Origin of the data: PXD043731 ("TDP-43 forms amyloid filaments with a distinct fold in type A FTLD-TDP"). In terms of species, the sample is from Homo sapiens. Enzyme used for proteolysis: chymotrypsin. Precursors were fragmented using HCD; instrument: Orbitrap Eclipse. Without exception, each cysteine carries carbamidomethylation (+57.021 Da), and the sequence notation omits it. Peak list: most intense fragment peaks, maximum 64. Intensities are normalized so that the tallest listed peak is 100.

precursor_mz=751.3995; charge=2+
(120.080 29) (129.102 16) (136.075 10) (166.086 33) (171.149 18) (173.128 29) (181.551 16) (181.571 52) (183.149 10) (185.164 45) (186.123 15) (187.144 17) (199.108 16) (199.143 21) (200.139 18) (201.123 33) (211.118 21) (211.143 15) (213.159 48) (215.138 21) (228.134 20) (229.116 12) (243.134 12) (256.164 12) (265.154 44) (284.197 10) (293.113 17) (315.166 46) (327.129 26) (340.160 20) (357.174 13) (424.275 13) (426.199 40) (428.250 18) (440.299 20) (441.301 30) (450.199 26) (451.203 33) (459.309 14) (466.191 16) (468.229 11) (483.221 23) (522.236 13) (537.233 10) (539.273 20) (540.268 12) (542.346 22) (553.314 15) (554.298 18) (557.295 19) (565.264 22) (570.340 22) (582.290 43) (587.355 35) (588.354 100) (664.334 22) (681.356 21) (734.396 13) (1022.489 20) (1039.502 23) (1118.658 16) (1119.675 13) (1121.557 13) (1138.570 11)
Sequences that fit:
#1 SLNLEPDNVGVVVF (0.99)
PTMs: none; Formula: C68H108N16O22; Error: +1.4 ppm; Bond coverage: 8 of 13; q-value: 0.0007; From protein: ATP synthase F(1) complex subunit alpha, mitochondrial (ATP5F1A, P25705); Order not shown by the fragments: S1-L2, P6-G10
Annotated peaks: Imm-F at 120.080 | y1 at 166.086 | a2 at 173.128 | b2 at 201.123 | internal VGV at 256.164 | y2 at 265.154 | b3 at 315.166 | internal PDN at 327.129 | internal NLE at 357.174 | internal PDNV at 426.199 | b4 at 428.250 | internal PDNVG at 483.221 | b5-NH3 at 540.268 | b5 at 557.295 | internal PDNVGV at 582.290 | b10 at 1039.502 | b11 at 1138.570